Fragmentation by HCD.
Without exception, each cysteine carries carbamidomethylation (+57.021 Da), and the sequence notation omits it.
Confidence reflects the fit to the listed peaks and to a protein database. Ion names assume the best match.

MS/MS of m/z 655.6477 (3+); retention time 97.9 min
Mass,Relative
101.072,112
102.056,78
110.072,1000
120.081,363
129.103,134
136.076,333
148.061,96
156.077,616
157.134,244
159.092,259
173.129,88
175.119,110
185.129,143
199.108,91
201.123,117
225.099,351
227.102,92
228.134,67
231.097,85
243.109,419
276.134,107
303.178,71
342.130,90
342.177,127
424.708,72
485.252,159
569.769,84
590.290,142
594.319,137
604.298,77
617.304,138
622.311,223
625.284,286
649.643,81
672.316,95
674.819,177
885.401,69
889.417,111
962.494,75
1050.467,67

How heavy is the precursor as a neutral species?
1963.921 Da. Working: subtract the proton mass 1.00728 from the m/z, then multiply by 3.

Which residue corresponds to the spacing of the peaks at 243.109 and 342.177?
The match is valine (V): gap 99.068, residue mass 99.068.

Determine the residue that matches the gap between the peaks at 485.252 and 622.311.
A difference of 137.059 is observed; it matches histidine (H), residue mass 137.059.

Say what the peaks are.
y1 = 156.077, y2 = 243.109, y3 = 342.177, y5 = 617.304, y12^2 = 672.316, b2 = 225.099, b4 = 485.252, b5 = 622.311, b7^2 = 424.708, b11^2 = 625.284, b12^2 = 674.819, b5-18 = 604.298, a5 = 594.319, precursor-18^3 = 649.643, int. SL-28 = 173.129, int. PE-28 = 199.108, int. SL = 201.123, int. PE = 227.102, int. QV = 228.134, int. FQ = 276.134, int. PED = 342.130, imm. Q = 101.072, imm. E = 102.056, imm. H = 110.072, imm. F = 120.081

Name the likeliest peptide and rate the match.
1. HSLFHPEDTGQVFQVSH: secure, 99%